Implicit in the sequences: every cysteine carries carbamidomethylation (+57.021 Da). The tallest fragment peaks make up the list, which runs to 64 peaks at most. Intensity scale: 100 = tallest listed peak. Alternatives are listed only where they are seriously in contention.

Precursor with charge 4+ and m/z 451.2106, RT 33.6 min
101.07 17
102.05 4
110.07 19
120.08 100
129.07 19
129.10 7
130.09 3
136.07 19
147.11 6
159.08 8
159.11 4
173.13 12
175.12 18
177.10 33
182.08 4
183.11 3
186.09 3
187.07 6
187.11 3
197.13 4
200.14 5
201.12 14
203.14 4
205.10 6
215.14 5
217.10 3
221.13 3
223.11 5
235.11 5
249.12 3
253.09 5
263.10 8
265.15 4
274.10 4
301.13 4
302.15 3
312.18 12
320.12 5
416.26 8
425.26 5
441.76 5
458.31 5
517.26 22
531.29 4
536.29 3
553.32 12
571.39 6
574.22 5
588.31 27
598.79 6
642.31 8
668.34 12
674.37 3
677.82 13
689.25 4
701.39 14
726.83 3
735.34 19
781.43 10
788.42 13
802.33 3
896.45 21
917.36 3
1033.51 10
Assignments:
y1 +R 175.12
y2 +H 312.18
y3 +I 425.26
y4 +Q 553.32
y5 +D 668.34
y6 +L 781.43
y7 +D 896.45
y8 +H 1033.51
y8++ 517.26
y9++ +Y 598.79
y10++ +S 642.31
y11++ +A 677.82
y12++ +D 735.34
b2 +AG 129.07
b3 +G 186.09
y4-NH3 536.29
y12-NH3++ 726.83
a2 101.07
internal-AS 159.08
internal-GF-CO 177.10
internal-DA 187.07
internal-GF 205.10
internal-FD-CO 235.11
internal-HD 253.09
internal-FD 263.10
internal-DAS 274.10
internal-YH 301.13
internal-GFD 320.12
imm. H 110.07
imm. F 120.08
imm. Y 136.07
Shortlist:
1. AGGFDASYHDLDQIHR - firm
Modified residues: none
Chemical formula: C78H112N24O26
Monoisotopic mass: 1800.8180 Da
Mass error: -2.6 ppm
Explained intensity: 68%
Protein: Carboxypeptidase B-like (LOC116306475, A0A6P8IYZ4)
Observed mass: 1800.813 Da
Order not fixed by the main ion series: A1-G2

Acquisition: The sample was sourced from Actinia fragacea. Experimental condition: extract: SDT buffer protein extract, trypsin digest. enzyme=trypsin. Instrument = Q Exactive HF; fragmentation = HCD.